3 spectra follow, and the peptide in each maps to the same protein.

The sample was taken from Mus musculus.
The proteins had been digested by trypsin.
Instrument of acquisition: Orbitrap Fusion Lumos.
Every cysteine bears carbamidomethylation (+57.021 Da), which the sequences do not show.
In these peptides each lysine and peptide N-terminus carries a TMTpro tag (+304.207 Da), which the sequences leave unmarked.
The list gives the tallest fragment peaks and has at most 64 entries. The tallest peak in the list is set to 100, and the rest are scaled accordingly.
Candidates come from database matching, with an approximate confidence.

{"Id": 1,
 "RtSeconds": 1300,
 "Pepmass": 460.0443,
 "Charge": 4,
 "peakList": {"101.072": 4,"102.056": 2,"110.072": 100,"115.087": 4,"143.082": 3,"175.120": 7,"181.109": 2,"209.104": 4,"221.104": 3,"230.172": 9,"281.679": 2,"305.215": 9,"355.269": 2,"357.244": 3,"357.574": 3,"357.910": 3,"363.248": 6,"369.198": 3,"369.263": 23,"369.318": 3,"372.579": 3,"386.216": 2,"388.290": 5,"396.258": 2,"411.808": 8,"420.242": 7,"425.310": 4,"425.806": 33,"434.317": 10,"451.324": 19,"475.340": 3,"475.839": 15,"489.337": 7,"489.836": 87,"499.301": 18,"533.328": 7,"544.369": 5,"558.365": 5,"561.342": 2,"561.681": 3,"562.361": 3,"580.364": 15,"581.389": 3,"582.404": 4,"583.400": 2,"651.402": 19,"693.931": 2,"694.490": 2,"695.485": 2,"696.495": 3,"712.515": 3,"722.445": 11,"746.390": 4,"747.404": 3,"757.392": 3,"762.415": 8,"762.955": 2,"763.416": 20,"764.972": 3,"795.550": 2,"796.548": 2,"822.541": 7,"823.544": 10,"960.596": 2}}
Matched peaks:
ion	m/z
y1	451.324
y2	580.364
y3	651.402
y4	722.445
b1²⁺	369.263
b2²⁺	425.806
b3²⁺	489.836
b4²⁺	558.365
b4³⁺	372.579
b5³⁺	396.258
b7²⁺	693.931
y2-H2O	562.361
y2-H2O²⁺	281.679
int AA-CO	115.087
int AA	143.082
int HA-CO	181.109
int HA	209.104
imm Q	101.072
imm E	102.056
imm H	110.072
tag ion	305.215
Rank 1: KLQHAAEK
Match confidence: 99%

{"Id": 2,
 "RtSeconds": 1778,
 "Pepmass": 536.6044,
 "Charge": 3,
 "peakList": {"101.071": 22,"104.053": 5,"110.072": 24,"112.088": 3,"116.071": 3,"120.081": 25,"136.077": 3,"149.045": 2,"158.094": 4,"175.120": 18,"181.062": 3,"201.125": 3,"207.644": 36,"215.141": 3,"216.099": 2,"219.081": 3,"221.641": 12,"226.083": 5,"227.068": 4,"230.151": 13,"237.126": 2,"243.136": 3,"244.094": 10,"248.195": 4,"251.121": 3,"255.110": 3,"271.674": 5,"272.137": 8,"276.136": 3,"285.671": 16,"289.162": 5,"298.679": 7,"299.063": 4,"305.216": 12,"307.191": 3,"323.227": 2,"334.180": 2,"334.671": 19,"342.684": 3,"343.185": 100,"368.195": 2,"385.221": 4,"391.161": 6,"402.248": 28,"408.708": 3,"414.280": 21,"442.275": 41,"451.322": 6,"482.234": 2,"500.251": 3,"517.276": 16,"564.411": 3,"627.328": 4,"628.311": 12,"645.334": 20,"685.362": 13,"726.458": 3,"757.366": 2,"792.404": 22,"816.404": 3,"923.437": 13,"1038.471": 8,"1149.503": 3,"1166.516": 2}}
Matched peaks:
ion	m/z
y1	175.120
y2	289.162
y3	402.248
y4	517.276
y5	645.334
y6	792.404
y7	923.437
y8	1038.471
b1	442.275
b1²⁺	221.641
b2²⁺	285.671
b3	685.362
b3²⁺	343.185
b4	816.404
b4²⁺	408.708
b5²⁺	482.234
y1-NH3	158.094
y2-NH3	272.137
y3-NH3	385.221
y4-NH3	500.251
y5-H2O	627.328
y5-NH3	628.311
y9-NH3	1149.503
b3-H2O²⁺	334.180
b3-NH3²⁺	334.671
a1	414.280
int QD-CO	216.099
int QD	244.094
int FQ	276.136
int FQD	391.161
imm Q	101.071
imm M	104.053
imm H	110.072
imm R-NH3	112.088
imm F	120.081
tag ion	305.216
Rank 1: HQDMFQDLNR
Match confidence: 99%

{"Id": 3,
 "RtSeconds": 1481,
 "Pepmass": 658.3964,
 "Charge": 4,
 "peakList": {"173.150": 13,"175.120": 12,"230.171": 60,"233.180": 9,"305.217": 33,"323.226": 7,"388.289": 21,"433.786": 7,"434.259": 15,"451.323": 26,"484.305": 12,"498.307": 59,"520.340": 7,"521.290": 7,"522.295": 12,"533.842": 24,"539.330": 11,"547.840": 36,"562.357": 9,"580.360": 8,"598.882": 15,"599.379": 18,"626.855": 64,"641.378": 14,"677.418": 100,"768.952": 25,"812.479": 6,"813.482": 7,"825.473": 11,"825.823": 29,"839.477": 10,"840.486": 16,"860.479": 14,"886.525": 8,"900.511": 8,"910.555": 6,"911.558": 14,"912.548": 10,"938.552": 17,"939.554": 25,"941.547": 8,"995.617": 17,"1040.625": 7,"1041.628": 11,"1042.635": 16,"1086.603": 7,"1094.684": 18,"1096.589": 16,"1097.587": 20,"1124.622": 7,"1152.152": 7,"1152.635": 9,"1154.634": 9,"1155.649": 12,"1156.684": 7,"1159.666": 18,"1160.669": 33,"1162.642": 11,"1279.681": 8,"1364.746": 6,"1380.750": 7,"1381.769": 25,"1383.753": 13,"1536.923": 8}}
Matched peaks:
ion	m/z
y1	451.323
y2	580.360
y3	677.418
y5²⁺	598.882
y9²⁺	768.952
b1	434.259
b2²⁺	433.786
b3	995.617
b3²⁺	498.307
b4	1094.684
b4²⁺	547.840
y2-H2O	562.357
b4-NH3²⁺	539.330
int PGADSK	860.479
tag ion	305.217
y5²⁺ iso1	599.379
Rank 1: EKEVPGADSKPEK
Match confidence: 99%

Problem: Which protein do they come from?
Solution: Adhesion G protein-coupled receptor B1 (Adgrb1, Q3UHD1).